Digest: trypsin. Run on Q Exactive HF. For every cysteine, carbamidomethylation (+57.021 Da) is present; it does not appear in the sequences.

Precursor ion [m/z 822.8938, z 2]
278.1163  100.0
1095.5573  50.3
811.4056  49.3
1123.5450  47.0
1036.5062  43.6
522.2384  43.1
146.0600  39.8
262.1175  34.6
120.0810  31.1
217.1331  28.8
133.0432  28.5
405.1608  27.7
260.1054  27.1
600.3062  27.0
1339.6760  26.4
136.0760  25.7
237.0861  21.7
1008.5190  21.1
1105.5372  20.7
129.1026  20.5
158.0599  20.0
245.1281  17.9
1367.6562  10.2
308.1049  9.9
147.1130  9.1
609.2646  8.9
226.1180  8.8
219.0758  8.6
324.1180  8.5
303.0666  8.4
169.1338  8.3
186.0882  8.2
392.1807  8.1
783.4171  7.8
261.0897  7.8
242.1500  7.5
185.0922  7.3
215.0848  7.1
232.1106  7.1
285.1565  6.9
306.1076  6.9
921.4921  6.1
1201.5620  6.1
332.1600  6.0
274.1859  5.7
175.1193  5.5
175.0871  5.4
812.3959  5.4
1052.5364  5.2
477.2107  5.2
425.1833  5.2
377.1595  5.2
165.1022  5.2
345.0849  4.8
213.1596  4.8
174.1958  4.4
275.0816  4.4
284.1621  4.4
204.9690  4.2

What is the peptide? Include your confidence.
{"SDLQRPNPQSPFCV": "confident, 99%"}

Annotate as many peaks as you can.
278.1163 = y2+; 425.1833 = y3+; 522.2384 = y4+; 609.2646 = y5+; 1201.5620 = y10+; 600.3062 = b5+; 811.4056 = b7+; 1036.5062 = b9+; 1123.5450 = b10+; 1367.6562 = b12+; 260.1054 = y2-H2O+; 1105.5372 = b10-H2O+; 1008.5190 = a9+; 1339.6760 = a12+; 332.1600 = internal SPF; 120.0810 = Imm-F; 133.0432 = Imm-C(cam)

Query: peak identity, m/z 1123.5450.
The signal at m/z 1123.5450 is annotated b10+: the first 10 residues (SDLQRPNPQS), charge 1+.

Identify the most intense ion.
m/z 278.1163 represents y2+, namely the last 2 residues (CV), charge 1+.